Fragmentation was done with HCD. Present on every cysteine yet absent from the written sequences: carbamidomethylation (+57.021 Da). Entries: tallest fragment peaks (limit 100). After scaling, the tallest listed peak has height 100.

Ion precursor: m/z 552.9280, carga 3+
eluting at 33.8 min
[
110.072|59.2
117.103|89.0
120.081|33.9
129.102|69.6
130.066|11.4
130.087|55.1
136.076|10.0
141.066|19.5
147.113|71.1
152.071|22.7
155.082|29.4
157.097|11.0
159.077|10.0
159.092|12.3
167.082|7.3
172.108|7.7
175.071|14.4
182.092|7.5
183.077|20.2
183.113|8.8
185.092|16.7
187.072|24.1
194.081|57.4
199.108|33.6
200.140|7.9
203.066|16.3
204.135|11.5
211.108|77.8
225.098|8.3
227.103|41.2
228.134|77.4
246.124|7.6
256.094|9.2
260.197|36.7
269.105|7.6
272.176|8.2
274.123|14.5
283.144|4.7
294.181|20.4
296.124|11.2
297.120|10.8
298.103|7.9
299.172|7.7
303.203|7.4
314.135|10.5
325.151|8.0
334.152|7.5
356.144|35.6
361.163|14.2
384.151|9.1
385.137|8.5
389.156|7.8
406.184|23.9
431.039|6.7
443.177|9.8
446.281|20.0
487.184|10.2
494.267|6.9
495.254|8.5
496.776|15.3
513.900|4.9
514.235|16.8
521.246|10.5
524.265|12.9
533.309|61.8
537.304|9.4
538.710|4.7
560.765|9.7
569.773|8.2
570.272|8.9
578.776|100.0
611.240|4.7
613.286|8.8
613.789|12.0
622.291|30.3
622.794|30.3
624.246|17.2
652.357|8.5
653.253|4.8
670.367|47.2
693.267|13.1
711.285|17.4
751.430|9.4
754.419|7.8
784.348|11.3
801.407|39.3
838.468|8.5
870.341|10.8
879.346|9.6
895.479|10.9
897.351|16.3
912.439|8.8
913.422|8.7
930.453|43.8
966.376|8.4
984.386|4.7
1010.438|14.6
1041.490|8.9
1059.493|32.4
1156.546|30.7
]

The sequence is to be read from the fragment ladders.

The precursor has m/z 552.9280 and charge 3+, which gives a neutral mass of 1655.762 Da.

y series, read from the C-terminus, beginning at water plus a proton (19.018):
y1 147.113: +128.095 = K
y2 260.197: +113.084 = L/I
y3 446.281: +186.084 = W
y4 533.309: +87.028 = S
y5 670.367: +137.058 = H
y6 801.407: +131.040 = M
y7 930.453: +129.046 = E
y8 1059.493: +129.040 = E
y9 1156.546: +97.053 = P
Beyond the last y ion, up to the whole peptide (MH+): 500.22 = an unresolved gap

b ladder from the N-terminus, baseline proton = 1.007:
b2 228.134: +227.127 = a mass that would fit A + R, or L/I + N, or Q + V
b3 299.172: +71.038 = A

Given the precursor mass, the b ion at 299.172 and the y ion at 1156.546 break bonds that are 202.06 apart: a mass that would fit A + M, or D + S

Putting the steps together: {227.127}A{202.06}PEEMHSWLK. This is not a full sequence. Any L could be I.

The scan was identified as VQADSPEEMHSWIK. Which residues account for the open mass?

227.127: VQ, 227.127 by calculation
202.06: DS, 202.059 by calculation
The peptide's calculated mass is 1655.761 Da.

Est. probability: 0.99
Labelled peaks: 110.072 = immonium H; 129.102 = y1-H2O; 130.087 = y1-NH3; 147.113 = y1; 157.097 = int. SP-CO; 159.077 = int. AD-CO; 159.092 = immonium W; 167.082 = int. SP-H2O; 175.071 = int. DS-CO; 185.092 = int. SP; 187.072 = int. AD; 199.108 = int. PE-CO; 200.140 = a2; 203.066 = int. DS; 211.108 = b2-NH3; 225.098 = int. HS; 227.103 = int. PE; 228.134 = b2; 260.197 = y2; 269.105 = int. MH; 296.124 = int. SPE-H2O; 299.172 = b3; 314.135 = int. SPE; 356.144 = int. PEE; 443.177 = int. SPEE; 446.281 = y3; 487.184 = int. PEEM; 521.246 = y8-H2O++; 524.265 = int. HSWI; 533.309 = y4; 569.773 = y9-H2O++; 570.272 = y9-H2O++ iso1; 578.776 = y9++; 613.286 = y10-H2O++; 613.789 = y10-H2O++ iso1; 622.291 = y10++; 622.794 = y10++ iso1; 624.246 = int. PEEMH; 652.357 = y5-H2O; 670.367 = y5; 801.407 = y6; 912.439 = y7-H2O; 913.422 = y7-NH3; 930.453 = y7; 1041.490 = y8-H2O; 1059.493 = y8; 1156.546 = y9